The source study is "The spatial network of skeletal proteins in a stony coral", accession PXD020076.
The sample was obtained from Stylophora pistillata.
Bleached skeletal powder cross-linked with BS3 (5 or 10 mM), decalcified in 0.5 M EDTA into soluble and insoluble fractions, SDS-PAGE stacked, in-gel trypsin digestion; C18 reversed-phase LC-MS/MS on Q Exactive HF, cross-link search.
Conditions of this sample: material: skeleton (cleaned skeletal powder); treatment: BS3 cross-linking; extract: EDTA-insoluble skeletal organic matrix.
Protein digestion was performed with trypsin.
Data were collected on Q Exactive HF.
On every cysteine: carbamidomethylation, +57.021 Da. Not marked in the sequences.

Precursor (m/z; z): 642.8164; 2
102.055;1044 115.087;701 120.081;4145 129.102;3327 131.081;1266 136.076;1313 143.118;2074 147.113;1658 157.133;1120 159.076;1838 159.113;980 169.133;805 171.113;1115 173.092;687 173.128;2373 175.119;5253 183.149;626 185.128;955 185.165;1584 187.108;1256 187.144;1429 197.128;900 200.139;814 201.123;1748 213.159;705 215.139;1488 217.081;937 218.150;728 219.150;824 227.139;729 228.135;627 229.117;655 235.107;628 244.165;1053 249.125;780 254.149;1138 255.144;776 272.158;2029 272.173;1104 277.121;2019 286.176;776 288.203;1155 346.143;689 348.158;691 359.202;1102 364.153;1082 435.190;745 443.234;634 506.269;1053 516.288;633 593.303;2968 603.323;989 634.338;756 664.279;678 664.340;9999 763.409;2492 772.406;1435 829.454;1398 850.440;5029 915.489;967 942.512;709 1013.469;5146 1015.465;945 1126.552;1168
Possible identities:
1) SALM[Dioxidation]SVASFSPR	65%
2) SAIM[Dioxidation]SVASFSPR	25%
Mass alone cannot separate the I and L versions.
Measured neutral mass: 1283.618 Da
Identified fragments, taking the likeliest candidate:
mz,ion
120.081,immonium F
131.081,a2
143.118,int VA-CO
157.133,int AL-CO
159.076,b2
159.113,int SV-CO
171.113,int VA
175.119,y1
185.128,int AL
187.108,int SV
235.107,int SF
244.165,a3
249.125,int LM[Dioxidation]-CO
254.149,b3-H2O
255.144,y2-NH3
272.158,b3
272.173,y2
277.121,int LM[Dioxidation]
346.143,int LM[Dioxidation]S-H2O
348.158,int ALM[Dioxidation]
359.202,y3
364.153,int LM[Dioxidation]S
435.190,b4
506.269,y4
593.303,y5
664.340,y6
763.409,y7
850.440,y8
1126.552,y10